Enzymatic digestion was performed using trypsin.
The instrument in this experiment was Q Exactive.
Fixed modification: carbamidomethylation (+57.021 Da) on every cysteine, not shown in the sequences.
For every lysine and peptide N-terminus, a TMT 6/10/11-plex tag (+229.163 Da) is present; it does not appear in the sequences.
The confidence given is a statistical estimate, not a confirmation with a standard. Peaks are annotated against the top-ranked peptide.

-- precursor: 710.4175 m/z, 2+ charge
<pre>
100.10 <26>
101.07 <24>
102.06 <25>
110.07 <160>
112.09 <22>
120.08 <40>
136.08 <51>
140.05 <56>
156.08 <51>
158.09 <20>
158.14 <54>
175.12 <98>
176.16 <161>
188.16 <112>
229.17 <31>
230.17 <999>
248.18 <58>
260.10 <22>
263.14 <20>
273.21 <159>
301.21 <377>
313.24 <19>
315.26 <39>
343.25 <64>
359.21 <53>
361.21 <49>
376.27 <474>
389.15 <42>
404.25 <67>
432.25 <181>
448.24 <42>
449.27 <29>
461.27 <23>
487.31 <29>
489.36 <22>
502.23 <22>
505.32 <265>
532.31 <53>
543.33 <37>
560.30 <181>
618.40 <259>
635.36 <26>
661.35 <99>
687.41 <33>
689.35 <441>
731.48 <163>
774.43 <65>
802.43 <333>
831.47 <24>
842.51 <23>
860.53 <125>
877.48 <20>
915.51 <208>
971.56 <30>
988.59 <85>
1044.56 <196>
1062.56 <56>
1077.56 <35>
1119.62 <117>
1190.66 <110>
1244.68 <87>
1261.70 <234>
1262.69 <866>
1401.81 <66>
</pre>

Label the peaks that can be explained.
y(1) at 376.27 | y(2) at 505.32 | y(3) at 618.40 | y(4) at 731.48 | y(5) at 860.53 | y(6) at 988.59 | y(7) at 1119.62 | b(1) at 301.21 | b(2) at 432.25 | b(3) at 560.30 | b(4) at 689.35 | b(5) at 802.43 | b(6) at 915.51 | b(7) at 1044.56 | y(2)-18 at 487.31 | y(5)-18 at 842.51 | y(6)-17 at 971.56 | a(1) at 273.21 | a(2) at 404.25 | a(3) at 532.31 | a(4) at 661.35 | a(5) at 774.43 | MQ internal at 260.10 | MQE internal at 389.15 | MQEI internal at 502.23 | imm. Q at 101.07 | imm. E at 102.06 | tag ion at 230.17

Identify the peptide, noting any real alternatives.
AMQEIIEK
Estimated confidence: 99%

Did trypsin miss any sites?
Zero.

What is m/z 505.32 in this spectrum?
The ion observed at m/z 505.32 is y(2). It represents the last 2 residues (EK), charge 1+.

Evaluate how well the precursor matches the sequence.
The error is -0.3 ppm, given a calculated m/z of 710.4177.